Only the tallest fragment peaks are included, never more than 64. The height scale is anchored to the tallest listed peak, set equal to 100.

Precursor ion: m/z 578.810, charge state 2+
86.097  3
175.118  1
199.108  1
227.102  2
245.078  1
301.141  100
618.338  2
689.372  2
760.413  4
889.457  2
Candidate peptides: {"LGPEAAAQMLR": "90%"}
Formula: C49H85N15O15S | Calculated mass: 1155.6070 Da | Bonds covered: 5 of 10 | Neutral mass: 1155.605 Da | Order not fixed by the main ion series: L1-P3, A7-L10
What each peak is:
86.097: Imm-L/I
175.118: y1
618.338: y5
689.372: y6
760.413: y7
889.457: y8

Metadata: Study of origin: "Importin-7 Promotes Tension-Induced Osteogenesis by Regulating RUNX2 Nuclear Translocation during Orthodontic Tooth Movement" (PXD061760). Taxonomy: Rattus norvegicus. Conditions of this sample: material: bone marrow mesenchymal stem cells (lysate); pull-down: IgG control; extract: immunoprecipitate. Peptides were produced with trypsin as the protease. MS/MS acquired on Q Exactive. Fragment peaks have been charge-reduced to 1+ wherever their charge could be determined.